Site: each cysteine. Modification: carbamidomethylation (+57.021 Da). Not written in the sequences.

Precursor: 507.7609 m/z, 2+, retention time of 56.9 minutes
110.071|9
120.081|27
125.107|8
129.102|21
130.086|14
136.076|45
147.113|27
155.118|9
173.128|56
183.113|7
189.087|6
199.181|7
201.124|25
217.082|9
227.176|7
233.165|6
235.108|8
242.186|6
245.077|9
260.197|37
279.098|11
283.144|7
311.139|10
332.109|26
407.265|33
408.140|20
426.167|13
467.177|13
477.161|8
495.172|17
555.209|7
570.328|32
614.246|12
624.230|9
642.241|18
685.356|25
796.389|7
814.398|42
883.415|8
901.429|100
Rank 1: LSEDYFLK - 0.99
Monoisotopic mass: 1013.5070 Da; Mass error: +0.3 ppm; Explained intensity: 85%; Backbone bonds with an ion: 7 of 7; Species: Dehalobacter restrictus; Order taken from the database: none
Peak annotations: 147.113 -> y1, 260.197 -> y2, 407.265 -> y3, 570.328 -> y4, 685.356 -> y5, 814.398 -> y6, 901.429 -> y7, 201.124 -> b2, 129.102 -> y1-H2O, 130.086 -> y1-NH3, 242.186 -> y2-H2O, 796.389 -> y6-H2O, 883.415 -> y7-H2O, 183.113 -> b2-H2O, 173.128 -> a2, 189.087 -> SE-CO internal, 217.082 -> SE internal, 245.077 -> ED internal, 279.098 -> DY internal, 283.144 -> YF-CO internal, 311.139 -> YF internal, 332.109 -> SED internal, 408.140 -> EDY internal, 426.167 -> DYF internal, 495.172 -> SEDY internal, 555.209 -> EDYF internal, 120.081 -> immonium F, 136.076 -> immonium Y

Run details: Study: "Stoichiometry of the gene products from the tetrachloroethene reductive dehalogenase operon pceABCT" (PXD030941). Species: Dehalobacter restrictus. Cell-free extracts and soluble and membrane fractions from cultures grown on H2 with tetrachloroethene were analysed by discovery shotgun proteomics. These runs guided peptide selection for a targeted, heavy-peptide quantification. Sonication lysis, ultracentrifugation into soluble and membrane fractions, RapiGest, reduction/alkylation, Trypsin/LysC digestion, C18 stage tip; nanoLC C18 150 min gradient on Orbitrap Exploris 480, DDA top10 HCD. The sample was digested using trypsin. The peptide ions were fragmented by HCD; the mass spectrometer was Orbitrap Exploris 480.